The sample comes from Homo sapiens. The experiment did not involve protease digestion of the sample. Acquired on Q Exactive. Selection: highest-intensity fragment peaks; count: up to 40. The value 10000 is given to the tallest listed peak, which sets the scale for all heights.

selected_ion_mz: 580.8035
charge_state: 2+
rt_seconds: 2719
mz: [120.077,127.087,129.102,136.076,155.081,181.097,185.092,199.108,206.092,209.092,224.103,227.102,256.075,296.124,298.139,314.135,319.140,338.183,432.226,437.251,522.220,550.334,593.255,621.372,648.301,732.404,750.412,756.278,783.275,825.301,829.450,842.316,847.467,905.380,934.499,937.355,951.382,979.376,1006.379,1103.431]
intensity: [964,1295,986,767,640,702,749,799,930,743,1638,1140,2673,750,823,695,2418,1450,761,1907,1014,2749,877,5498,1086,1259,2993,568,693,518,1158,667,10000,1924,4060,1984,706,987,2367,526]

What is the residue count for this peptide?
10 amino acid residues.

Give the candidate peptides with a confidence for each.
EPSPEALVRY
Confidence: 99%
Competing matches: none found

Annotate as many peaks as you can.
847.467 y7; 621.372 y5; 934.499 y8; 750.412 y6; 550.334 y4; 437.251 y3; 338.183 y2; 732.404 y6-H2O; 829.450 y7-H2O; 227.102 b2; 522.220 b5-H2O; 593.255 b6-H2O; 298.139 int PEA; 199.108 a2; 136.076 immonium Y; 296.124 b3-H2O; 185.092 int PS; 209.092 b2-H2O; 314.135 b3

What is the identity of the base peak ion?
m/z 847.467 is assigned as y7, that is, the last 7 residues (PEALVRY), charge 1+.